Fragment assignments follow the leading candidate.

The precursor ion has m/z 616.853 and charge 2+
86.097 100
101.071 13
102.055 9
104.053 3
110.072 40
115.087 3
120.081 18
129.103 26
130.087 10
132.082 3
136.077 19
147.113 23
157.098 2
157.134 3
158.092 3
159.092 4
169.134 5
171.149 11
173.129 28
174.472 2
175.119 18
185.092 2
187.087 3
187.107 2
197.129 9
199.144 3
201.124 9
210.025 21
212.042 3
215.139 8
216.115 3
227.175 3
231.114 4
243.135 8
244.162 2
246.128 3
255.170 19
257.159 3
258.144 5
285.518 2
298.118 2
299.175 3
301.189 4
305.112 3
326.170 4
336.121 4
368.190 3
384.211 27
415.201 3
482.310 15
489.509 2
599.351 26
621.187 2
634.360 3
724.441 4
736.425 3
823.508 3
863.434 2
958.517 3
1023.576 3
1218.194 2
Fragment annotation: y1 = 147.113 | y5 = 599.351 | y6 = 736.425 | b2 = 255.170 | b3 = 384.211 | b5 = 634.360 | b8 = 958.517 | y1-18 = 129.103 | y1-17 = 130.087 | y2-18 = 257.159 | y2-17 = 258.144 | a2 = 227.175 | int PV-28 = 169.134 | int PV = 197.129 | int IE-28 = 215.139 | int IE = 243.135 | immonium L/I = 86.097 | immonium Q = 101.071 | immonium E = 102.055 | immonium H = 110.072
Leading candidate: (fo)-IIELHPVQQK - 90%
Chemical formula: C56H93N15O16; Explained intensity: 59%; Bonds covered: 6 of 9; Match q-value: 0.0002; Protein: Uncharacterized protein (SMACR_06902, A0A8S8ZYG8); Species: Sordaria macrospora; Measured neutral mass: 1231.691 Da

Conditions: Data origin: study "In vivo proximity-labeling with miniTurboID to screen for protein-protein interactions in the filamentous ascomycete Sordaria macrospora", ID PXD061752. Biological source: Sordaria macrospora. Sample conditions: material: mycelium, biotin affinity-enriched proteins; medium: Biomalt maize medium. Cleaved with trypsin. Mass spectrometer: Q Exactive HF. Fragment m/z values are singly charged equivalents where a charge could be assigned, and as recorded otherwise.